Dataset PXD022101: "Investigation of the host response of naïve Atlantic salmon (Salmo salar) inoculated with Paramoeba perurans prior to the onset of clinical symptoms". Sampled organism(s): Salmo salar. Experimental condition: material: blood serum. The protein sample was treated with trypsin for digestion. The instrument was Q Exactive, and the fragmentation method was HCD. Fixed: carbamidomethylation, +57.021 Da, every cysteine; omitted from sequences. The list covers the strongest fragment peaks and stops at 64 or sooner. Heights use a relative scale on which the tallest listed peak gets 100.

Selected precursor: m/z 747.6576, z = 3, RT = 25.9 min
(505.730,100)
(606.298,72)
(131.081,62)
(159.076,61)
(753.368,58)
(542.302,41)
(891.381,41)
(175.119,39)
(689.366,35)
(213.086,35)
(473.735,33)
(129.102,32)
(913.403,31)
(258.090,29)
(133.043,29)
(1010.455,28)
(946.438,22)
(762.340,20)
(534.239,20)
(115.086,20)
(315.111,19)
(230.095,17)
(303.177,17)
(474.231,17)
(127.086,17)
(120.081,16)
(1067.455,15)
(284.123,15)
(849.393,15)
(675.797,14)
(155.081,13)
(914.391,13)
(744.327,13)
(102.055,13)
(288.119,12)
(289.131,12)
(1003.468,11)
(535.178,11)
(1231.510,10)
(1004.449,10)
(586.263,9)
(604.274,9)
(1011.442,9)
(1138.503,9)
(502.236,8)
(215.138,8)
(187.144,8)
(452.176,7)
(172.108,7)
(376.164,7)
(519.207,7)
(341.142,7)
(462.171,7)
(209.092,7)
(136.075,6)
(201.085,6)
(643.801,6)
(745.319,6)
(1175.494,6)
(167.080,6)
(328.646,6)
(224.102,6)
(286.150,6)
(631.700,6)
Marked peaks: 175.12 y1 +R, 303.18 y2 +Q, 606.30 y5 +GM[+15.9949]V, 753.37 y6 +F, 913.40 y7 +C, 1010.46 y8 +P, 505.73 y8++, 534.24 y9++ +G, 1138.50 y10 +A, 675.80 y12++ +PD, 159.08 b2 +SA, 288.12 b3 +E, 535.18 b5 +SC, 762.34 b7 +KV, 891.38 b8 +E, 1231.51 b12, 286.15 y2-NH3, 542.30 y5-CH4SO, 689.37 y6-CH4SO, 1003.47 y9-CH4SO, 502.24 y9-CH4SO++, 643.80 y12-CH4SO++, 744.33 b7-H2O, 745.32 b7-NH3, 131.08 a2, 127.09 internal GP-CO, 155.08 internal GP, 201.09 internal AE, 213.09 internal PD, 230.10 internal PC-CO, 258.09 internal PC, 284.12 internal PDA, 289.13 internal CK, 315.11 internal GPC, 341.14 internal PDAG, 376.16 internal SCK, 102.06 imm E, 120.08 imm F, 133.04 imm C(cam)
Putative IDs: {"SAESCKVEPDAGPCFGM[+15.9949]VQR": "90%"}
Elemental formula: C91H145N27O33S3
Calculated monoisotopic mass: 2239.9660 Da
Error: -6.7 ppm
Bond coverage: 13 of 19
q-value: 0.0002
From protein: Protein AMBP (AMBP, B5XD04)
Position in protein: 233-252
Measured neutral mass: 2239.951 Da
Order not shown by the fragments: S1-A2, S4-C5, K6-V7, P9-D10, G16-V18